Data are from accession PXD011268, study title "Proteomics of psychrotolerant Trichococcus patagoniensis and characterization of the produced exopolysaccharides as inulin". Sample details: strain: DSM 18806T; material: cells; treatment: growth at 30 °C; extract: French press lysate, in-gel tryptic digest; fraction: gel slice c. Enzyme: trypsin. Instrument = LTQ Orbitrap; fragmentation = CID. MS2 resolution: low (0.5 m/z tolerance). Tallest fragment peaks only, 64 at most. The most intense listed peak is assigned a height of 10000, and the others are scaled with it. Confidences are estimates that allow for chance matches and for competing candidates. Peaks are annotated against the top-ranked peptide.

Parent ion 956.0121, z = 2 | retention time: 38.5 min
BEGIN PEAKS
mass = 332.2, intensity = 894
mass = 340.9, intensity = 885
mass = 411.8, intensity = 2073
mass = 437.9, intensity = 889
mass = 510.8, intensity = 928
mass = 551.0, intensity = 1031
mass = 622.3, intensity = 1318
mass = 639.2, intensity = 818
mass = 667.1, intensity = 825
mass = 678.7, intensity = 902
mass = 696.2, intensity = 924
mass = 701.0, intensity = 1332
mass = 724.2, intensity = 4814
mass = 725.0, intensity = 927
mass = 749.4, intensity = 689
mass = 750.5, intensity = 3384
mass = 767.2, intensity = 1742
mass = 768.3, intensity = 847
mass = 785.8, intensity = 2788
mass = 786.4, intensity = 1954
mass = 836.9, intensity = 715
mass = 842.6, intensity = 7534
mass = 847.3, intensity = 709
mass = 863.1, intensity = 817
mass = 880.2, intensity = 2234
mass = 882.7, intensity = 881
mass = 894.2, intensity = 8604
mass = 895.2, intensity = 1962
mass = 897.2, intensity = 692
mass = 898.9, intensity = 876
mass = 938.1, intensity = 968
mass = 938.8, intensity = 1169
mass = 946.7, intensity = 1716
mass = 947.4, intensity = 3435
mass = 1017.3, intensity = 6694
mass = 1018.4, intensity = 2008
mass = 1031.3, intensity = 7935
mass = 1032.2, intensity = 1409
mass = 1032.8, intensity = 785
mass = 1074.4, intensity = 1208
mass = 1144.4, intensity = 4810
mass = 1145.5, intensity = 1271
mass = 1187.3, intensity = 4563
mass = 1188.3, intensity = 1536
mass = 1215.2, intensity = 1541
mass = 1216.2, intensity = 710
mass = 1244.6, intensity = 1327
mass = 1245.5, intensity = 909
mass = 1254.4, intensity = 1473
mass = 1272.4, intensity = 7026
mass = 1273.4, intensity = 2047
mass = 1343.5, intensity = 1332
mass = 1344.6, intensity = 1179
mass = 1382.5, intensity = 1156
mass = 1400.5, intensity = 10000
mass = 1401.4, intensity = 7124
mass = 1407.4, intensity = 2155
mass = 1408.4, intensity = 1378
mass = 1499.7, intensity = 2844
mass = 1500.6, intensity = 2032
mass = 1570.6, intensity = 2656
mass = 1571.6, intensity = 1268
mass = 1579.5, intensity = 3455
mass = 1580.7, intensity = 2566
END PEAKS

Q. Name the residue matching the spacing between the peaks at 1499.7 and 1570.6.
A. The residue mass of alanine (A) is 71.0, which matches the gap of 70.9.

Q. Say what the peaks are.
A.
667.1  y6
724.2  y7
894.2  y9
1031.3  y10
1144.4  y11
1272.4  y13
1343.5  y14
1400.5  y15
1499.7  y16
750.5  y16^2
1570.6  y17
785.8  y17^2
842.6  y18^2
898.9  y19^2
340.9  b3
639.2  b7
696.2  b8
767.2  b9
880.2  b10
1017.3  b11
1074.4  b12
1244.6  b14
1579.5  b17
847.3  b18^2
1254.4  y13-18
551.0  b6-17
622.3  b7-17
749.4  b9-18
946.7  precursor-18^2
725.0  y7+i
768.3  b9+i
895.2  y9+i
1018.4  b11+i
1032.2  y10+i
1145.5  y11+i
1245.5  b14+i
1273.4  y13+i
1344.6  y14+i
1401.4  y15+i
1500.6  y16+i
1571.6  y17+i
1580.7  b17+i

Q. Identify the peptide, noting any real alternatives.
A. NIIAVGAGALHGLGYGDNAK
Confidence: 99%

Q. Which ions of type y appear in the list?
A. y6, y7, y9, y10, y11, y13, y14, y15, y16, y17, y18 and y19.